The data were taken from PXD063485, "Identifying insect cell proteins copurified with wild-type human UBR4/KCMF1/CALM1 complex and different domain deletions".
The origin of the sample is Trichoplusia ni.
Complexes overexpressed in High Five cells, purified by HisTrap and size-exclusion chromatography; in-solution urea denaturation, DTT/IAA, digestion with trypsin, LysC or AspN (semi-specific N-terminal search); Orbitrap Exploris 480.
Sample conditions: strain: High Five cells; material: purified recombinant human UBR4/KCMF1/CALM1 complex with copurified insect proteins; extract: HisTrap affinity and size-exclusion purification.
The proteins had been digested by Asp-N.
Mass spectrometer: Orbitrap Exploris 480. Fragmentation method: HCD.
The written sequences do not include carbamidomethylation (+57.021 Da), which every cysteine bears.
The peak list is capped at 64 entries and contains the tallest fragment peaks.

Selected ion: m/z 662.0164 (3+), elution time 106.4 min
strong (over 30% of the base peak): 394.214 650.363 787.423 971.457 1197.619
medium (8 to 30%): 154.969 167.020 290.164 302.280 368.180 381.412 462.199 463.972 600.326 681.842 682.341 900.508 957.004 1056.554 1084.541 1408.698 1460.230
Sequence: ADTAEARAANILHGLGFTR
Posterior probability: 90%
Explained intensity: 64%
Backbone bonds with an ion: 5 of 18
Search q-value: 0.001
Source protein: ATP-binding cassette sub-family F member 2 (LOC113499837, A0A7E5W7J7)
Taxon: Trichoplusia ni
Precursor neutral mass: 1983.027 Da
Specificity: one end was not made by the enzyme
Order taken from the database: D2-N10, G14-R19
Labelled peaks: 394.214 -> y7++ | 650.363 -> y6 | 787.423 -> y7 | 900.508 -> y8 | 957.004 -> y18++ | 971.457 -> b10 | 1084.541 -> b11 | 1197.619 -> b12